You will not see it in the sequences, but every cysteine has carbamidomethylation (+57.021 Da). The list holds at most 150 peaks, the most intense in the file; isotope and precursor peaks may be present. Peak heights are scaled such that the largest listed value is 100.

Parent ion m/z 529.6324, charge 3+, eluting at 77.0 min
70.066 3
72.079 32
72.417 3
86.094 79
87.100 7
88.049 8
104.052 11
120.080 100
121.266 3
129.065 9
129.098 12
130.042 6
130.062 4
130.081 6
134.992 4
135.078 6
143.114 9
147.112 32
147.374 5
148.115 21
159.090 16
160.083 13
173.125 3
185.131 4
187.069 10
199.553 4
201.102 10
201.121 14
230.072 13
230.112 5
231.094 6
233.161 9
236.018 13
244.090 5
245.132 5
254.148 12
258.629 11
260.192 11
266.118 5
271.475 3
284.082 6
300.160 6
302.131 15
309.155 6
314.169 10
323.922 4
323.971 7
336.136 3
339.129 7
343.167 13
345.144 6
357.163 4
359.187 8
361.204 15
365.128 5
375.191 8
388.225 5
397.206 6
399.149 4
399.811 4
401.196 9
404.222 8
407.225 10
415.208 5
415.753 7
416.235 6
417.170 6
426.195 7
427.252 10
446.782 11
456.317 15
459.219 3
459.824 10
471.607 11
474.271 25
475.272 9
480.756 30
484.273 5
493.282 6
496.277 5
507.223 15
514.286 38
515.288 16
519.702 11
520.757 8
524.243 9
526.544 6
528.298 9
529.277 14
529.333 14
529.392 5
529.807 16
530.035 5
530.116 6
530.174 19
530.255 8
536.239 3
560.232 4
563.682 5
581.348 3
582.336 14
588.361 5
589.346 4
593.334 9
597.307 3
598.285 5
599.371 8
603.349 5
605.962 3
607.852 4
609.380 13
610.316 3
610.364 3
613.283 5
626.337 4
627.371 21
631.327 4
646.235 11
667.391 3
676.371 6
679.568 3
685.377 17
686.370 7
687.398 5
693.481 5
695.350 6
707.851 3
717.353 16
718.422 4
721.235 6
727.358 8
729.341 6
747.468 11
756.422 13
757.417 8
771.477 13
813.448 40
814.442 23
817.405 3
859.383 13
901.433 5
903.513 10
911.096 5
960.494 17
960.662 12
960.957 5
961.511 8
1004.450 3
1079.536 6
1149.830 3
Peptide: VTAELLFGADNPVIK (99%)
Formula: C73H119N17O22
Intensity explained: 38%
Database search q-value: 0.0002
Observed mass: 1585.875 Da
Fragment assignments:
  70.066 imm(P)
  72.079 imm(V)
  86.094 imm(L/I)
  120.080 imm(F)
  147.112 y1
  173.125 a2
  201.121 b2
  244.090 int(GAD)
  254.148 b3-H2O
  260.192 y2
  302.131 int(TAE)
  314.169 int(AEL)
  401.196 b4
  407.225 y8++
  426.195 int(DNPV)
  427.252 int(AELL)
  456.317 y4
  480.756 y9++
  496.277 b5-H2O
  514.286 b5
  515.288 b5 13C
  599.371 a6
  627.371 b6
  685.377 y6
  756.422 y7
  813.448 y8
  960.494 y9

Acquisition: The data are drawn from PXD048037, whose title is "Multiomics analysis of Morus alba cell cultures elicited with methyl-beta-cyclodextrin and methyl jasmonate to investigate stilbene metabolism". The sample was sourced from Morus alba. Recorded for this sample: material: suspension culture cells; extract: total protein, phenol extraction, tryptic digest; time: 24 h. The digest was prepared with trypsin. Instrument: 6550 iFunnel Q-TOF LC/MS (fragmentation by CID).